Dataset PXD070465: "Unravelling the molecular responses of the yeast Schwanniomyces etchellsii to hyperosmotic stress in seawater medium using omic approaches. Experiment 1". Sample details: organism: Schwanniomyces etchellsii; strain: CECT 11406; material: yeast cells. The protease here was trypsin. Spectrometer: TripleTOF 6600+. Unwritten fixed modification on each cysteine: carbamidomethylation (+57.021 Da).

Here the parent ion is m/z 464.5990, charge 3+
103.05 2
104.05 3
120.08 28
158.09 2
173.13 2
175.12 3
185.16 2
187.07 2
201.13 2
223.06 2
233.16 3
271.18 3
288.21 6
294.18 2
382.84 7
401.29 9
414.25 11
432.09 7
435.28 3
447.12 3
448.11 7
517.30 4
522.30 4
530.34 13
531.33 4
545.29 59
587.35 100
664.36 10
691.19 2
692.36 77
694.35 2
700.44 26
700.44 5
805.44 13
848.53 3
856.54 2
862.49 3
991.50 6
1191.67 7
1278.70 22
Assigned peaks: 175.12 -> y(1) +R, 401.29 -> y(3) +LL, 530.34 -> y(4) +E, 587.35 -> y(5) +G, 294.18 -> y(5)^2, 700.44 -> y(6) +L, 414.25 -> b(4), 545.29 -> b(5) +M, 692.36 -> b(6) +F, 805.44 -> b(7) +L, 158.09 -> y(1)-17, 271.18 -> y(2)-17, 517.30 -> a(5), 104.05 -> immonium M, 120.08 -> immonium F
Sequences that fit:
- RISGMFLGELLR (90%)
- RISGMFLGEILR (10%)
PTMs: none | Chemical formula: C62H106N18O16S | Monoisotopic mass: 1390.7755 Da | Intensity explained: 74% | Backbone bonds with an ion: 7 of 11 | Observed mass: 1390.775 Da | Order not fixed by the main ion series: R1-G4